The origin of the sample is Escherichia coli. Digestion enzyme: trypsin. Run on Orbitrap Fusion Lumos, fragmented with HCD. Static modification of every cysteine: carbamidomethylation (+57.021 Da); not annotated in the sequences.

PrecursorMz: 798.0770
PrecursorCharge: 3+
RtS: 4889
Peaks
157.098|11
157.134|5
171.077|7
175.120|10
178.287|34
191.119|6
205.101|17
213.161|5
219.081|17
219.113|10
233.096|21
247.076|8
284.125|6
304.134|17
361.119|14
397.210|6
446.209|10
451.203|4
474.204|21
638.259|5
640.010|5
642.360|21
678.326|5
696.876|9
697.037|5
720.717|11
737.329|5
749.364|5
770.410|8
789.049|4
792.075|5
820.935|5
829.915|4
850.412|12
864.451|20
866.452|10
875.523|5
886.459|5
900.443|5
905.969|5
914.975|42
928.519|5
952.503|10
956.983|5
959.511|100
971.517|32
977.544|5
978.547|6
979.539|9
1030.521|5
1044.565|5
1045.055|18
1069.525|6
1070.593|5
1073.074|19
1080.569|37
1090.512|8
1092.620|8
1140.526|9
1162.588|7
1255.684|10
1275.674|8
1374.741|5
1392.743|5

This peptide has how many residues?
The peptide is 21 residues long.

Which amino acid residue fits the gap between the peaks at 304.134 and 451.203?
The spacing of 147.069 matches phenylalanine (F), whose residue mass is 147.068.

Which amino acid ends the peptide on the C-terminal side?
That is arginine (R).

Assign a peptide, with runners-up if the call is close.
TMAFLTSTFHYLLSHPAIADR [0.99]

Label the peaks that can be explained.
mz,ion
175.12,y1
191.12,int AF-28
205.10,a2
219.11,int AF
233.10,b2
304.13,b3
451.20,b4
642.36,y6
696.88,y12^2
697.04,y18^3
720.72,y19^3
770.41,y13^2
792.08,precursor-18^3
820.94,y14^2
864.45,y15^2
866.45,y8
905.97,y16-18^2
914.98,y16^2
971.52,y17^2
979.54,y9
1045.06,y18^2
1080.57,y19^2
1092.62,y10
1255.68,y11
1374.74,y12-18
1392.74,y12